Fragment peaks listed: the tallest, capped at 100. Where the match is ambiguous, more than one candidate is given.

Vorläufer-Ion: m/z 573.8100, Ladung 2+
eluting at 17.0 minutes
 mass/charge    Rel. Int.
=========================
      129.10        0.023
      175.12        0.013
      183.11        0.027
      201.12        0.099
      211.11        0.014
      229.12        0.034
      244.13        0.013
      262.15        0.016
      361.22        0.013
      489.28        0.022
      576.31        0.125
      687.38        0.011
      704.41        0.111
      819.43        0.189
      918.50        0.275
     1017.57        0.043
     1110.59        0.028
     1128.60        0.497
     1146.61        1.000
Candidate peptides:
1) EVVDKSQVSR (prob. 99%)
Monoisotopic mass: 1145.6041 Da; Precursor error: +1.2 ppm; Backbone bonds with an ion: 9 of 9; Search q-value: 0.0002; Protein match: Lethal(3)malignant brain tumor-like protein 2 (L3MBTL2, Q969R5); Residues: 330-339; Species: Homo sapiens; Precursor neutral mass: 1145.605 Da
Peak identities:
175.12,y1
201.12,a2
211.11,b2-H2O
229.12,b2
262.15,y2
361.22,y3
489.28,y4
576.31,y5
687.38,y6-NH3
704.41,y6
819.43,y7
918.50,y8
1017.57,y9
1146.61,parent

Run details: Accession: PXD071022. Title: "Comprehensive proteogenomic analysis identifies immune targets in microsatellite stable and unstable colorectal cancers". Taxon: Homo sapiens. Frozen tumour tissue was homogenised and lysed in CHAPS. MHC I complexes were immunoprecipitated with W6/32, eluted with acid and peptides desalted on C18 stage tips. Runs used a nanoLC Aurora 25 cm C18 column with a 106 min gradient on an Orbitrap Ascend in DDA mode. Recorded for this sample: material: primary tumor tissue (colon); clinical group: colorectal adenocarcinoma; extract: HLA class I peptides (W6/32 immunoprecipitation). The workflow contained no protease digestion step. MS instrument: Orbitrap Ascend.